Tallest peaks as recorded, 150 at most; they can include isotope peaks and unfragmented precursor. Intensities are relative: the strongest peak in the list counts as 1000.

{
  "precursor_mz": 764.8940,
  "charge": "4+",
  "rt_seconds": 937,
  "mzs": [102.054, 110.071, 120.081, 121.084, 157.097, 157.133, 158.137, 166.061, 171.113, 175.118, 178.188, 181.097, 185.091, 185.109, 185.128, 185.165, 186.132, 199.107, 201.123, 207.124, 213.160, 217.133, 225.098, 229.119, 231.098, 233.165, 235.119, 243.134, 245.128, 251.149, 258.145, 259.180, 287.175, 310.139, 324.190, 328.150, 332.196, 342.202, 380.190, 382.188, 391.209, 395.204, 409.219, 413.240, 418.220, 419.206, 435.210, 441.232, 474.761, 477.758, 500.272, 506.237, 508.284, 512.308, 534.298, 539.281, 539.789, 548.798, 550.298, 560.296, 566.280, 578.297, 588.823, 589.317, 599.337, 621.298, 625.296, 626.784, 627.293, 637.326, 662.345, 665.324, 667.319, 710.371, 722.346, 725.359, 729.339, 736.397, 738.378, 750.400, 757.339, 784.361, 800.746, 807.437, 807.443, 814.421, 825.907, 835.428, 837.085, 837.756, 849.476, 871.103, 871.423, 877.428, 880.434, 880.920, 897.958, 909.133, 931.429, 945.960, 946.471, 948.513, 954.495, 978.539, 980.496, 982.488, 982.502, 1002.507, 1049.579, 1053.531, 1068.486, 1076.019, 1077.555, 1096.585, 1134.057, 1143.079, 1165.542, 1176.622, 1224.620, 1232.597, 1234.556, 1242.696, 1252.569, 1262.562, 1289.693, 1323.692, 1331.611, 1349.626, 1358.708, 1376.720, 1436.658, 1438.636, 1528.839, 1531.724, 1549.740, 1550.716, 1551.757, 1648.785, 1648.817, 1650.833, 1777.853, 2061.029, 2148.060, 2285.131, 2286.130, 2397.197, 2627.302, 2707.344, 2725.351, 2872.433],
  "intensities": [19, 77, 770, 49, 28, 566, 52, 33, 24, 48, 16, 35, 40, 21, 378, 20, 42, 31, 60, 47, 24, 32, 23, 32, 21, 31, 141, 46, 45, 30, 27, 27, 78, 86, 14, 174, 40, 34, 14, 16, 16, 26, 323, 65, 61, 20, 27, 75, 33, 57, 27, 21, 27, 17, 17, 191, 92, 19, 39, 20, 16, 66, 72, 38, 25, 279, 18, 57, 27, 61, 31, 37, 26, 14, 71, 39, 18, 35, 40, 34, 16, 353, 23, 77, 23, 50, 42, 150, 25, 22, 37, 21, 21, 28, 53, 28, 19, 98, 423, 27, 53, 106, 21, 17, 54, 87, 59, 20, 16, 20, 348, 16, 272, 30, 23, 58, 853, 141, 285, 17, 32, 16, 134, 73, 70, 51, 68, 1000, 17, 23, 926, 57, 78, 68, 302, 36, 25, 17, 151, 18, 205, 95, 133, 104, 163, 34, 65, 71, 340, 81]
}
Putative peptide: ALFPTEIHSGLLEVISPSPHFYPDFSR [0.99]
Modifications: none
Molecular formula: C144H210N34O40
Calculated monoisotopic mass: 3055.5444 Da
Mass error: +0.8 ppm
Bonds covered: 19 of 26
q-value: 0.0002
Observed mass: 3055.547 Da
Stretches of unproven order: A1-L2, P4-I7, P23-D24, F25-S26
Peak assignments:
175.118 y1+ +R
409.219 y3+ +FS
621.298 y5+ +PD
784.361 y6+ +Y
931.429 y7+ +F
1068.486 y8+ +H
1165.542 y9+ +P
1252.569 y10+ +S
626.784 y10++
1349.626 y11+ +P
1436.658 y12+ +S
1549.740 y13+ +I
1648.817 y14+ +V
1777.853 y15+ +E
1002.507 y17++ +LL
2061.029 y18+ +G
2148.060 y19+ +S
2285.131 y20+ +H
1143.079 y20++
2725.351 y24+
2872.433 y25+ +F
185.128 b2+ +AL
332.196 b3+ +F
1053.531 b10+
391.209 y3-H2O+
506.237 y4-H2O+
1234.556 y10-H2O+
1331.611 y11-H2O+
1531.724 y13-H2O+
880.920 y15-NH3++
1134.057 y20-H2O++
2707.344 y24-H2O+
157.133 a2+
157.097 internal SP-CO
171.113 internal GL
181.097 internal PT-H2O
185.091 internal SP
185.165 internal VI-CO
199.107 internal PT
201.123 internal IS
207.124 internal PH-CO
213.160 internal VI
217.133 internal FP-CO
225.098 internal HS
229.119 internal EV
231.098 internal TE
235.119 internal PH
243.134 internal EI
245.128 internal FP
251.149 internal IH
258.145 internal SGL
310.139 internal PTE-H2O
324.190 internal LEV-H2O
328.150 internal PTE
342.202 internal LEV
380.190 internal EIH
382.188 internal PHF
395.204 internal IHSG
413.240 internal GLLE
419.206 internal PSPH
441.232 internal PTEI
665.324 internal PTEIHS
729.339 internal PSPHFY
102.054 E immonium
110.071 H immonium
120.081 F immonium
121.084 F immonium 13C
158.137 a2+ 13C
186.132 b2+ 13C
2286.130 y20+ 13C

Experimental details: The enzyme used for digestion was trypsin. Run on Orbitrap Fusion Lumos.